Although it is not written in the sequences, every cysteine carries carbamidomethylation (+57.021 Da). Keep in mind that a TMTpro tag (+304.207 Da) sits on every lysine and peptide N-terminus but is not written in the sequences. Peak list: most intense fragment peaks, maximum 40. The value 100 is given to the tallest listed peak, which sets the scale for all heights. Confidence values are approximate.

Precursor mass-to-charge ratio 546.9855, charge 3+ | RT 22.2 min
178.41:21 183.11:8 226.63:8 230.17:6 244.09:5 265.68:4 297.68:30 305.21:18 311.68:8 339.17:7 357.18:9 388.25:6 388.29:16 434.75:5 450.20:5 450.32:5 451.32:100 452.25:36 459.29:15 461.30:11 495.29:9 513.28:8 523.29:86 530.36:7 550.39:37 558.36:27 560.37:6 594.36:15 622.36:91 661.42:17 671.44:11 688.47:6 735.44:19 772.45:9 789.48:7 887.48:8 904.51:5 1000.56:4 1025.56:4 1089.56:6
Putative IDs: {"M(ox)AVLN(-nh3)EQVK": 0.50, "M(ox)AVLNEQ(-nh3)VK": 0.25}
Same sequence; the site is what is uncertain.
Peak labels for the first candidate:
m/z 305.21: whole tag
m/z 339.17: internal-EQV-H2O
m/z 357.18: internal-EQV
m/z 451.32: y1
m/z 452.25: b1
m/z 459.29: b2-CH4SO
m/z 495.29: a2
m/z 523.29: b2
m/z 550.39: y2
m/z 558.36: b3-CH4SO
m/z 622.36: b3
m/z 661.42: y3-NH3
m/z 671.44: b4-CH4SO
m/z 735.44: b4
m/z 789.48: y4-H2O
m/z 887.48: y5-NH3
m/z 904.51: y5
m/z 1000.56: y6-NH3
m/z 1025.56: b7-CH4SO
m/z 1089.56: b7

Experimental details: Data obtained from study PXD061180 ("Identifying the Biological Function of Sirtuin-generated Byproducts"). Species of origin: Homo sapiens. Sample conditions: strain: HCT116; material: cell lysate; extract: soluble fraction after 48-58 °C heat gradient; multiplexed treatments: water control, O-acetyl-ADP-ribose, ADP-ribose, nicotinamide, NAD, AMP (1 mM each). Peptides were produced with trypsin as the protease. How were the spectra acquired? On Orbitrap Fusion Lumos, using HCD.